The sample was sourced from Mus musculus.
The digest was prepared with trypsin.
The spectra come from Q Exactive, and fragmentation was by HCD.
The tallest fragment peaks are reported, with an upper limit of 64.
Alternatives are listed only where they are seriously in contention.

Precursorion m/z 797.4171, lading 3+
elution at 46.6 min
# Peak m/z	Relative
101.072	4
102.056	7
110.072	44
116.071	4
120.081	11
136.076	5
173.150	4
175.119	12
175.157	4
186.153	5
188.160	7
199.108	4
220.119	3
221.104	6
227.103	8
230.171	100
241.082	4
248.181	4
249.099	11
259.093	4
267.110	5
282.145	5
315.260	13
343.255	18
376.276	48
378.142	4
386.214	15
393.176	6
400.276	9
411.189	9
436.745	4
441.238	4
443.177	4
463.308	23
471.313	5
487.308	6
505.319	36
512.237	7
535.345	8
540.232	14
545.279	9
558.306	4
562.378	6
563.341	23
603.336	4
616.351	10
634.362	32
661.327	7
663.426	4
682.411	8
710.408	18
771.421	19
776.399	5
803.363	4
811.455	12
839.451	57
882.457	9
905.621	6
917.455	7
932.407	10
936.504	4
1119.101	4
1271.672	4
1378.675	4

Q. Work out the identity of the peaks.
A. 376.276 [y1], 505.319 [y2], 634.362 [y3], 771.421 [y4], 386.214 [y4^2+], 776.399 [y11^2+], 343.255 [b1], 400.276 [b2], 563.341 [b3], 710.408 [b4], 839.451 [b5], 936.504 [b6], 1378.675 [b10], 487.308 [y2-H2O], 616.351 [y3-H2O], 882.457 [y5-NH3], 441.238 [y5-H2O^2+], 315.260 [a1], 535.345 [a3], 682.411 [a4], 811.455 [a5], 199.108 [int(EP-CO)], 227.103 [int(EP)], 241.082 [int(EE-H2O)], 249.099 [int(HE-H2O)], 259.093 [int(EE)], 267.110 [int(HE)], 282.145 [int(PPS)], 411.189 [int(EPPS)], 443.177 [int(PSEE)], 540.232 [int(PPSEE)], 101.072 [immonium Q], 102.056 [immonium E], 110.072 [immonium H], 120.081 [immonium F], 136.076 [immonium Y], 230.171 [tag ion]

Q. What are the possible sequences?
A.
* (+229.16)-IGYFEPPSEELQHEEK(+229.16) (near certain)